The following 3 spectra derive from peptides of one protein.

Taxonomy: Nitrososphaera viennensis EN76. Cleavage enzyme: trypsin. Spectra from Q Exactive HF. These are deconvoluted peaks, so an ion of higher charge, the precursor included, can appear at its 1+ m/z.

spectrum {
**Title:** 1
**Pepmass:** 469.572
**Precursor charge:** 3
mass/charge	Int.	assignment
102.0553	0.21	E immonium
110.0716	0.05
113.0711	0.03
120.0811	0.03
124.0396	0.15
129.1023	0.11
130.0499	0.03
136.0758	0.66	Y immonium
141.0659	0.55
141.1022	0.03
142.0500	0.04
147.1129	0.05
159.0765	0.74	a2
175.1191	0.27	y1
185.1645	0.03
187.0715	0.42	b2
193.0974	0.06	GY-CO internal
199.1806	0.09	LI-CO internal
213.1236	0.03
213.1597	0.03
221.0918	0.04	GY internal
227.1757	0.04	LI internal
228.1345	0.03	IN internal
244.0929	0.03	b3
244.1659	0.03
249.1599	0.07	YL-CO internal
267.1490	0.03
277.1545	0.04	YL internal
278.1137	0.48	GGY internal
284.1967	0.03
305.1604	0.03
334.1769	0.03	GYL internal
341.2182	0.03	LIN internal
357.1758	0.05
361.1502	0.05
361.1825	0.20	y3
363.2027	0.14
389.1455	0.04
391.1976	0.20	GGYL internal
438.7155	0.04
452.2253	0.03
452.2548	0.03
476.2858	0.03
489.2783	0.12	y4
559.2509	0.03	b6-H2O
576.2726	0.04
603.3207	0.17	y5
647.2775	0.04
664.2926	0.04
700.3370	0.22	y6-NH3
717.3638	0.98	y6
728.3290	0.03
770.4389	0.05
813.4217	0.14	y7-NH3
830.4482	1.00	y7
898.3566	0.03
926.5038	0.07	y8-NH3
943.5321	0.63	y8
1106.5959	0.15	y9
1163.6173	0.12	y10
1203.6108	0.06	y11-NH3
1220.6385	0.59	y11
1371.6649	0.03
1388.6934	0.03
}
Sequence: GEGGYLINNKGER
Probability: 99%

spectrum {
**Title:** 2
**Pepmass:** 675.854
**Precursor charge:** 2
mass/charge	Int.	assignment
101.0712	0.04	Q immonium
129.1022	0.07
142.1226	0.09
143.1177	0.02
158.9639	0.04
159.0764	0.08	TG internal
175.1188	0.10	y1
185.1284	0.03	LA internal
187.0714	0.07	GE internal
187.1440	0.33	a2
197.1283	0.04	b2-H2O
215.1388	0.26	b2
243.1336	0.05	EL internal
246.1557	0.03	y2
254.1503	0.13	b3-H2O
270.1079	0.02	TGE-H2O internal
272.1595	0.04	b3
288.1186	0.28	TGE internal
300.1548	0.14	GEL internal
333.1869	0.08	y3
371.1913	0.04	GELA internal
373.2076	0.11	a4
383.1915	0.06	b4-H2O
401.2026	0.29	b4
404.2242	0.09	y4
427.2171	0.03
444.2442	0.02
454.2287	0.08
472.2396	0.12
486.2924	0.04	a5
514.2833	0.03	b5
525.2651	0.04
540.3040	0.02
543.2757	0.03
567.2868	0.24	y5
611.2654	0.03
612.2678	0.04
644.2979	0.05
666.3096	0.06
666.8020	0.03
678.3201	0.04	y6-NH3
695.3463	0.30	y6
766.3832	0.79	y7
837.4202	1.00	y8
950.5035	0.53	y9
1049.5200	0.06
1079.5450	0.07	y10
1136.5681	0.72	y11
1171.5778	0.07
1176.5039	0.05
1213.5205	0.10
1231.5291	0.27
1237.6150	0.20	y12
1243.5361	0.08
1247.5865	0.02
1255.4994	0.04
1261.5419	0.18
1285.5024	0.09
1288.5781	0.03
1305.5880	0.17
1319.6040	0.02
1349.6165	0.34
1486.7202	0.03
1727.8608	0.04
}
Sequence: ITGELAAQYASAR
Probability: 99%

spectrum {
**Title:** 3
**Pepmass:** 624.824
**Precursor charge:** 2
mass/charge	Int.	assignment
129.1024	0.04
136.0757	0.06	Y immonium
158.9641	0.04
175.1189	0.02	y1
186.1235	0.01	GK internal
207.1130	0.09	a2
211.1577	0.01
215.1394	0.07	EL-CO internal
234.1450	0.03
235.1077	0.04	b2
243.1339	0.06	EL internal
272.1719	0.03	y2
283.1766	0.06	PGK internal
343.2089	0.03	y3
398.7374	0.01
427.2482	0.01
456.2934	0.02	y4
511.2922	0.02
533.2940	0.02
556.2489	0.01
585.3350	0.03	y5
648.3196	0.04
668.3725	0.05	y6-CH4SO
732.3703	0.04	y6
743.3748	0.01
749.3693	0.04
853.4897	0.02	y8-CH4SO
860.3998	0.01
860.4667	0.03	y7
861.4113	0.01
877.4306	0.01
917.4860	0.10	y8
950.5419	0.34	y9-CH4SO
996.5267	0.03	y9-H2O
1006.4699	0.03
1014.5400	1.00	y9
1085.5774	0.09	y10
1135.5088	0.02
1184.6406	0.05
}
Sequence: YAPGKM[Oxidation]ELAPR
Probability: 99%

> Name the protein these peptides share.
succinate dehydrogenase (sdhA, A0A060HMQ1).

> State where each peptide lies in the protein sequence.
GEGGYLINNKGER (252-264), YAPGKMELAPR (269-279), ITGELAAQYASAR (398-410).

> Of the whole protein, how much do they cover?
They cover 6% of the protein, 37 of its 570 residues.